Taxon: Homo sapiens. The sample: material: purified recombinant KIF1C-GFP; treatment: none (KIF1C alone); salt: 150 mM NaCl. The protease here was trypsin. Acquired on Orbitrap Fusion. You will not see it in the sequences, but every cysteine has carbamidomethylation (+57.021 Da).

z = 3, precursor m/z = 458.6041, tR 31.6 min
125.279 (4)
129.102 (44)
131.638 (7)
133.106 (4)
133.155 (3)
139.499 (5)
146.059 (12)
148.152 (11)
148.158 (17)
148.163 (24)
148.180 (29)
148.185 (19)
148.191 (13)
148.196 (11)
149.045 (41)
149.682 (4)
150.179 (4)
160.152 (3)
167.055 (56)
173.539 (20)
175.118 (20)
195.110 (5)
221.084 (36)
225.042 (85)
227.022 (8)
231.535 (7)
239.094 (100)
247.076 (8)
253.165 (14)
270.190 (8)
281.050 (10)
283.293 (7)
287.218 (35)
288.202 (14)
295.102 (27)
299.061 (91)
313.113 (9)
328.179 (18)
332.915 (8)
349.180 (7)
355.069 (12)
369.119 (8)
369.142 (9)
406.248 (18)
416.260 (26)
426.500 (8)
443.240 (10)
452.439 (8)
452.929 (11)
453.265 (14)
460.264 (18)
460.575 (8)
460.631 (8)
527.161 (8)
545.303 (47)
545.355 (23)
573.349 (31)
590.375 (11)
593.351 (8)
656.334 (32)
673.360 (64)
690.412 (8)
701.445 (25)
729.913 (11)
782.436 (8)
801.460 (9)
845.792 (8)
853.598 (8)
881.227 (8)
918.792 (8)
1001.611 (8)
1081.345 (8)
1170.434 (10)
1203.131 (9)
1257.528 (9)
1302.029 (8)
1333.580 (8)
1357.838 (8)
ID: LRW(+3.99)LKQEQLR
Confidence: fairly confident, 90%
Lower-ranked matches: none found
Mods: oxidation to kynurenine on W3; Formula: C61H104N20O16; Monoisotopic mass: 1372.7939 Da; Precursor mass error: -2.5 ppm; Explained intensity: 29%; Backbone bonds with an ion: 8 of 9; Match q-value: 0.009; From protein: Kinesin-like protein KIF1C (KIF1C, O43896); Residues: 939-948; Taxon: Homo sapiens; Residues the ladder does not order: L1-R2
Assignments:
y5 673.360
y4 545.303
y5-NH3 656.334
b4 573.349
y3 416.260
b5 701.445
a4 545.355
y1 175.118
y5-H2O++ 328.179
b6-H2O++ 406.248
b3 460.264
y2 288.202
precursor-NH3+++ M+1 453.265
b2-NH3 253.165
precursor-NH3+++ 452.929
b3-NH3 443.240
y6 801.460
b2 270.190